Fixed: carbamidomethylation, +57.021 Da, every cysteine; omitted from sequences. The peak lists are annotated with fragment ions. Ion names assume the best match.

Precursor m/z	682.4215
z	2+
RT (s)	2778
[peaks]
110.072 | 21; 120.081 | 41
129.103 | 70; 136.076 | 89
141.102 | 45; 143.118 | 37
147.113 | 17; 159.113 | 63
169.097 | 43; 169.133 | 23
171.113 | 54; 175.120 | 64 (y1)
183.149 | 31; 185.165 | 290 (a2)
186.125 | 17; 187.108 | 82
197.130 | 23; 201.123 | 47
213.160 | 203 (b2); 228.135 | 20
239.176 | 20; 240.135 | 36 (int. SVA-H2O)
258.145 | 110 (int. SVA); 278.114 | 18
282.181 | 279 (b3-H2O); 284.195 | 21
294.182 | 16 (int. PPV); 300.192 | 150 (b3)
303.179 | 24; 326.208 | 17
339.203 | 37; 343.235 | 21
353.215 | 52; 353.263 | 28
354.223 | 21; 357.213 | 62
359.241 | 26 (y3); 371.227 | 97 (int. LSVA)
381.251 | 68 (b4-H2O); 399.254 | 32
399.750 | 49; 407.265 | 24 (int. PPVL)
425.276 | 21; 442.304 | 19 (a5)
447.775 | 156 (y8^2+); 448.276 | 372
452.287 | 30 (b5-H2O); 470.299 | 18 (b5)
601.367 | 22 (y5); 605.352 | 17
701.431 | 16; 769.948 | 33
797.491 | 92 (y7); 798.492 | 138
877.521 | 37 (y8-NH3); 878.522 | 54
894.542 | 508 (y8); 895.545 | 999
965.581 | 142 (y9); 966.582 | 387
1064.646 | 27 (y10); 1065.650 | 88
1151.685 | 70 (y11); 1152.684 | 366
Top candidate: VLSVAPPVLELAR (firm)
Elemental formula: C63H110N16O17
Intensity explained: 41%
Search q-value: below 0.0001
Residues whose order the peaks leave open: V1-L2, P7-V8, L9-E10, L11-A12

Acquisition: Material from Burkholderia sp. H5.7(2011) was analysed. Recorded for this sample: strain: SRS-46; genome: SAMN08567954; material: cells; treatment: untreated (no uranium); dose: 0 µM uranium; time: 1 day; medium: 4 M medium with 0.04% yeast extract. Digestion enzyme: trypsin. Instrument | Q Exactive.